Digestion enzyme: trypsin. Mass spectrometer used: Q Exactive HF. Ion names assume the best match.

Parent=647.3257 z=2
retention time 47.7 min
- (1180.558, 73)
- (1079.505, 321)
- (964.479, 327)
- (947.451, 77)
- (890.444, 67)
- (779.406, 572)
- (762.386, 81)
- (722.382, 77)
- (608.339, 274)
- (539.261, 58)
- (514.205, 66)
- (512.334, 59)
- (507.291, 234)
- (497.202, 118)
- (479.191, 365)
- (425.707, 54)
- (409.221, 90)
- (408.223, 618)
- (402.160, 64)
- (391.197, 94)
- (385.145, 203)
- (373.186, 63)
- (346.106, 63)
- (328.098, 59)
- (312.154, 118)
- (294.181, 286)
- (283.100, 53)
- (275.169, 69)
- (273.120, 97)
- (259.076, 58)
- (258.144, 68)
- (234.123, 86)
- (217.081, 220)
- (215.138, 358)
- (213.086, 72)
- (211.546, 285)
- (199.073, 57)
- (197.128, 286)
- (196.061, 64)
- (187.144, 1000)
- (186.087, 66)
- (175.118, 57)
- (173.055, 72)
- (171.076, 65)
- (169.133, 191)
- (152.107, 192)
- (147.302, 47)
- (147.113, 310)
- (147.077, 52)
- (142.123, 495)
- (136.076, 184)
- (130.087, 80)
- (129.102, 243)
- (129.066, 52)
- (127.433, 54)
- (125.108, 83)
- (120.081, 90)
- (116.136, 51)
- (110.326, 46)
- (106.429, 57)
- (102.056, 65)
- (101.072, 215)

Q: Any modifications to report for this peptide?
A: No, none to report.

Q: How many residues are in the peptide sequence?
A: 12 residues in total.

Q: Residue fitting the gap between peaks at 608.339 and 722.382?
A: The residue matching the gap of 114.043 is asparagine (N), residue mass 114.043.

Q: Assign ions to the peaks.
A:
101.07,imm Q
120.08,imm F
129.10,y1-H2O
130.09,y1-NH3
147.11,y1
173.06,internal DG
186.09,internal GQ
187.14,a2
197.13,b2-H2O
199.07,internal TD-H2O
215.14,b2
217.08,internal TD
273.12,internal GNT
294.18,y2
312.15,b3-H2O
391.20,y3-NH3
402.16,internal TDGQ
408.22,y3
409.22,y3 M+1
507.29,y4
608.34,y5
722.38,y6
779.41,y7
890.44,y8-NH3
947.45,y9-NH3
964.48,y9
1079.51,y10
1180.56,y11

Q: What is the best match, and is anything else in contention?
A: LTDGQGNTVNFK
Match confidence: 0.99
Other candidates: none

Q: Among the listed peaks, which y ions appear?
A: y1, y2, y3, y4, y5, y6, y7, y9, y10 and y11.

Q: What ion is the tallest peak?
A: The m/z 187.144 peak is a2, meaning the first 2 residues (LT), charge 1+, minus CO.